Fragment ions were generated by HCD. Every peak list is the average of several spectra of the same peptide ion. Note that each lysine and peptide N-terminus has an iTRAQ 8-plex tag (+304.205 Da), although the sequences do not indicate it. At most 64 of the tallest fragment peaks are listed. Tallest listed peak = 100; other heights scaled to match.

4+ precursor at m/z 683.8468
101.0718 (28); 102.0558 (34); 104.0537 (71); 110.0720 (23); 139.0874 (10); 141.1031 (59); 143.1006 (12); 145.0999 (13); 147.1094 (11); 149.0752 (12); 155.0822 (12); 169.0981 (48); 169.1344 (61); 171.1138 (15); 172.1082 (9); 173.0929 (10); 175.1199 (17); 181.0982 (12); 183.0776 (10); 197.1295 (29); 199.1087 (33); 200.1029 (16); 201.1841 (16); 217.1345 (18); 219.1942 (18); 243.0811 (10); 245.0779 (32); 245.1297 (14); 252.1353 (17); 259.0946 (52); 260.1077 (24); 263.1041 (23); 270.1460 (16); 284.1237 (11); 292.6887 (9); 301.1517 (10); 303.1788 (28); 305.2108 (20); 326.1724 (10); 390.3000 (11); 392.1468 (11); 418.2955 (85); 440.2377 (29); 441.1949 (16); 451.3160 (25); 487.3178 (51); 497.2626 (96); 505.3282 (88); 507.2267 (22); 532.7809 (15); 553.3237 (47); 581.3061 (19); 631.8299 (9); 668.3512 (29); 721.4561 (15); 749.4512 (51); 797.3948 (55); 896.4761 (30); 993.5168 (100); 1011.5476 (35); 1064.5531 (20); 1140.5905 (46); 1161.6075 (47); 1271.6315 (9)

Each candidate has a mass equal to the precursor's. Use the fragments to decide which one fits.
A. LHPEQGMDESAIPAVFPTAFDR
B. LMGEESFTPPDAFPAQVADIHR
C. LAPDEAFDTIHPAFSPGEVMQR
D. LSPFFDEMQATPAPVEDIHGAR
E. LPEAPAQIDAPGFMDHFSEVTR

D = LSPFFDEMQATPAPVEDIHGAR. Compare the matched b and y ions: 2 for A, 2 for B, 3 for C, 19 for D and 3 for E.

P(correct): 99%
Ions assigned: {"y1": 175.1199, "y3": 303.1788, "y4": 440.2377, "y5": 553.3237, "y6": 668.3512, "y7": 797.3948, "y9": 993.5168, "y9^2": 497.2626, "y10": 1064.5531, "y10^2": 532.7809, "y11": 1161.6075, "y11^2": 581.3061, "y12^2": 631.8299, "b1": 418.2955, "b2": 505.3282, "b4": 749.4512, "b6": 1011.5476, "b7": 1140.5905, "b8": 1271.6315, "b2-H2O": 487.3178, "a1": 390.3000, "a4": 721.4561, "internal-PA-CO": 141.1031, "internal-AT-CO": 145.0999, "internal-AT-H2O": 155.0822, "internal-PA": 169.0981, "internal-PV-CO": 169.1344, "internal-TP-CO": 171.1138, "internal-QA-CO": 172.1082, "internal-AT": 173.0929, "internal-TP-H2O": 181.0982, "internal-PV": 197.1295, "internal-TP": 199.1087, "internal-QA": 200.1029, "internal-PF-CO": 217.1345, "internal-DE": 245.0779, "internal-PF": 245.1297, "internal-ATP-H2O": 252.1353, "internal-MQ": 260.1077, "internal-FD": 263.1041, "internal-ATP": 270.1460, "internal-QAT": 301.1517, "internal-PVE": 326.1724, "internal-FDE": 392.1468, "internal-PVED": 441.1949, "internal-PFFD": 507.2267, "imm. Q": 101.0718, "imm. E": 102.0558, "imm. M": 104.0537, "imm. H": 110.0720, "cleaved tag": 305.2108}